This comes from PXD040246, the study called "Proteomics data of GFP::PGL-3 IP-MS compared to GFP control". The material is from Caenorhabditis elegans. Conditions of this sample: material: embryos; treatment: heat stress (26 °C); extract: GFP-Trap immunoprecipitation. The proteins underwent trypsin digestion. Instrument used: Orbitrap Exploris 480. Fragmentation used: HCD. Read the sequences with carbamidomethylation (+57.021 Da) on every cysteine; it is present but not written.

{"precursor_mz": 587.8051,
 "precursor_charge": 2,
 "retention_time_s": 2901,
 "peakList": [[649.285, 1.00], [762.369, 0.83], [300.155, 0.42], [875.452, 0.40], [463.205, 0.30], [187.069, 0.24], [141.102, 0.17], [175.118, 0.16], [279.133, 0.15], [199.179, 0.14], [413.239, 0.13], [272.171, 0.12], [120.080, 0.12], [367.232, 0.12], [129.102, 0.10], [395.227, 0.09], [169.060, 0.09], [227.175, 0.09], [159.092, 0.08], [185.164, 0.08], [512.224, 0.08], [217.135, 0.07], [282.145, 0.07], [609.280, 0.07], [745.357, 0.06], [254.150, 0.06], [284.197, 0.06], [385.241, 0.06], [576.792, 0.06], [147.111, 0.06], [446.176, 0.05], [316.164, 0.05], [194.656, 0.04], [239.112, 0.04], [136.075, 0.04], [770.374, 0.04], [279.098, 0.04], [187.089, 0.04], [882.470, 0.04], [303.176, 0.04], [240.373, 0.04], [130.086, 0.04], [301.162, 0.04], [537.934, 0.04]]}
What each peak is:
- 159.092: immonium W
- 169.060: b2-H2O
- 175.118: y1
- 187.069: b2
- 199.179: int LL-CO
- 227.175: int LL
- 282.145: b3-H2O
- 300.155: b3
- 303.176: y2
- 385.241: a4
- 395.227: b4-H2O
- 413.239: b4
- 446.176: y3-NH3
- 463.205: y3
- 649.285: y4
- 762.369: y5
- 875.452: y6
Plausible peptides: {"DALLLWCQR": "confident"}
Modifications: only the fixed ones | Elemental formula: C52H83N15O14S | Theoretical neutral mass: 1173.5965 Da | Mass error: -0.7 ppm | Intensity explained: 69% | Cleavages seen: 7 of 8 | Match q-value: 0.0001 | Protein: Spectrin beta chain (sma-1, G5EFW3) | Location: 278-286 | Measured neutral mass: 1173.596 Da | Residues the ladder does not order: D1-A2